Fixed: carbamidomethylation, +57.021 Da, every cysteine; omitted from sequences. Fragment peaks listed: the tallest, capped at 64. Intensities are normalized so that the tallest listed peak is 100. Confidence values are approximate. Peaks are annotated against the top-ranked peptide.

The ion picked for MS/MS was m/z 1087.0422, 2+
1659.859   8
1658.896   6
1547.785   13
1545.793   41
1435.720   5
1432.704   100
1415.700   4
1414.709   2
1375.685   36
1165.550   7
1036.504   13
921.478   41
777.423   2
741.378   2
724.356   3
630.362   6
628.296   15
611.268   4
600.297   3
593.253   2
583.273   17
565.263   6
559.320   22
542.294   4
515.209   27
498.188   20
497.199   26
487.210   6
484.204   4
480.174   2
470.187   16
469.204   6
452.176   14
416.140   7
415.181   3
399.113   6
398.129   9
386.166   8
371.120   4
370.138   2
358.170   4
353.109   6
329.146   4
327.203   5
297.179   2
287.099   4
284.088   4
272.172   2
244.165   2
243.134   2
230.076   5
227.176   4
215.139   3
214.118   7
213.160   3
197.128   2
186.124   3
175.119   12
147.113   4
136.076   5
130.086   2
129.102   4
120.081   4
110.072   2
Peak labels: {"y1 +R": 175.119, "y5": 559.320, "y6 +A": 630.362, "y7 +F": 777.423, "y9 +GS": 921.478, "y10 +D": 1036.504, "y11 +E": 1165.550, "y11++": 583.273, "y13 +PL": 1375.685, "y14 +G": 1432.704, "y15 +I": 1545.793, "b4": 416.140, "b5 +V": 515.209, "b6 +I": 628.296, "b7 +I": 741.378, "y5-NH3": 542.294, "y14-H2O": 1414.709, "b3-H2O": 284.088, "b4-H2O": 398.129, "b4-NH3": 399.113, "b5-H2O": 497.199, "b5-NH3": 498.188, "b6-NH3": 611.268, "b7-NH3": 724.356, "a6": 600.297, "internal NV-CO": 186.124, "internal VI": 213.160, "internal NV": 214.118, "internal LE-CO": 215.139, "internal II": 227.176, "internal DN": 230.076, "internal LE": 243.134, "internal GDN": 287.099, "internal NVI": 327.203, "internal DNV": 329.146, "internal GDNV": 386.166, "internal LEDG": 415.181, "imm F": 120.081}
Rank 1: EGDNVIIGPLEDGSFAPTSVR - 0.99
Elemental formula: C94H149N25O34; Mass error: -0.0 ppm; Share of listed intensity explained: 79%; Backbone bonds with an ion: 12 of 20; Protein's organism: Spodoptera frugiperda; Precursor neutral mass: 2172.070 Da

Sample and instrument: Organisms in this study: Spodoptera frugiperda and Trichoplusia ni. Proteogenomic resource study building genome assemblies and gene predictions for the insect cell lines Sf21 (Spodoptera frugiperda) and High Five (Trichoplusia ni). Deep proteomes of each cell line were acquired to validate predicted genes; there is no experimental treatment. Sample details: strain: Sf21; material: cells; extract: tryptic peptides, high pH reversed-phase prefractionated; method: MaxQuant Andromeda peak list, HCD FTMS. Proteolytic enzyme: trypsin. Peaks come from MaxQuant's processed lists, in which most multiply charged fragments are given as 1+.